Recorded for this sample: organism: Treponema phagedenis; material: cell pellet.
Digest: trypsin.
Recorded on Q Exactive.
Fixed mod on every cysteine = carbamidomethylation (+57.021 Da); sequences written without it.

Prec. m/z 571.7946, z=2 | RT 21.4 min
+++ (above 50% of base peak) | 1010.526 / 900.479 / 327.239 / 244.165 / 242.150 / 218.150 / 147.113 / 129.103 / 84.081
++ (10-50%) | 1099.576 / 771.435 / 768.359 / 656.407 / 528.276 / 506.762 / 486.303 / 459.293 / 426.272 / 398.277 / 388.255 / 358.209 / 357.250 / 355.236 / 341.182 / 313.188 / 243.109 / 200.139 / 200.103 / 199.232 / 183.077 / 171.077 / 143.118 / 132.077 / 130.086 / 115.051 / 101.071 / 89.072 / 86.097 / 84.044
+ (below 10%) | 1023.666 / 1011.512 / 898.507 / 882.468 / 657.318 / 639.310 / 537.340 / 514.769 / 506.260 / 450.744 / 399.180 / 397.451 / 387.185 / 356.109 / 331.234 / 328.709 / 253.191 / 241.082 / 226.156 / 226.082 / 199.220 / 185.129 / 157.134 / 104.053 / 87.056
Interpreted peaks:
ion	m/z
y1	147.113
y2	244.165
y3	358.209
y4	486.303
y6	656.407
y6++	328.709
y7	771.435
y8	900.479
y8++	450.744
y9++	514.769
b1	115.051
b2	243.109
y1-H2O	129.103
y1-NH3	130.086
y2-H2O	226.156
y3-NH3	341.182
y8-H2O	882.468
y9-H2O	1010.526
y9-NH3	1011.512
y9-NH3++	506.260
b2-NH3	226.082
b7-NH3	768.359
a1	87.056
imm. E-H2O	84.044
imm. K-NH3	84.081
imm. L/I	86.097
imm. Q	101.071
Leading candidate: [+43.0058]-AQEDGIKNPK (highly likely)
Modifications: carbamylation on the N-terminus; Calculated mass: 1141.5728 Da; Intensity explained: 53%; Cleavages seen: 8 of 9; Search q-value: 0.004; Order not shown by the fragments: G5-I6